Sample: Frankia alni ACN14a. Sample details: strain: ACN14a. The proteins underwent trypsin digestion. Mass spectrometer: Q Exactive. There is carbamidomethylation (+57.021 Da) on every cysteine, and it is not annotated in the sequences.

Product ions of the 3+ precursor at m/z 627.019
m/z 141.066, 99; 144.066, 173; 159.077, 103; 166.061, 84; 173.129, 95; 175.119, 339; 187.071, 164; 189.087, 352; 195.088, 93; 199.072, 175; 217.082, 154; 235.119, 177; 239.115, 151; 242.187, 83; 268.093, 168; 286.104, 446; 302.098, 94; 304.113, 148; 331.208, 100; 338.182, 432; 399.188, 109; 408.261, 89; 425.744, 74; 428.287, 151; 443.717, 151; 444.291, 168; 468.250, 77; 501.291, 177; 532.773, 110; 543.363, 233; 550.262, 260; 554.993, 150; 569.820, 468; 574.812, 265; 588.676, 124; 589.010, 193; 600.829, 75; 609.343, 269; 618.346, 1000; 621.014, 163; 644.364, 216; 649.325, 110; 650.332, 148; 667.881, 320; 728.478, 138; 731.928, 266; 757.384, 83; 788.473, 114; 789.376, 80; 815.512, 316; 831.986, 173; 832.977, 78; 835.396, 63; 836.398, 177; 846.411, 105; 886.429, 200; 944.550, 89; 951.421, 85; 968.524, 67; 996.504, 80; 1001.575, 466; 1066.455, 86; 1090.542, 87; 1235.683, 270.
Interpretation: DTSLKVPHGESGKVIGVR (99%)
Chemical formula: C81H139N25O26 | Cleavages seen: 15 of 17 | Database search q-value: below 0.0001 | Neutral mass: 1878.035 Da | Order not shown by the fragments: G12-K13, G16-V17
Annotation: 159.077 internal-GE-28 | 175.119 y1 | 187.071 internal-GE | 189.087 a2 | 195.088 internal-HG | 199.072 b2-18 | 217.082 b2 | 235.119 internal-PH | 242.187 internal-LK | 286.104 b3-18 | 304.113 b3 | 331.208 y3 | 399.188 b4-18 | 408.261 y8^2+ | 428.287 internal-SLKV | 444.291 y4 | 468.250 b9^2+ | 501.291 y10^2+ | 532.773 b10^2+ | 543.363 y5 | 554.993 y16^3+ | 569.820 y11^2+ | 588.676 y17^3+ | 589.010 y17^3+ 13C | 609.343 y12-18^2+ | 618.346 y12^2+ | 621.014 parent-18^3+ | 644.364 b6 | 667.881 y13^2+ | 728.478 y7 | 731.928 y14^2+ | 788.473 y15^2+ | 815.512 y8 | 831.986 y16^2+ | 944.550 y9 | 1001.575 y10 | 1235.683 y12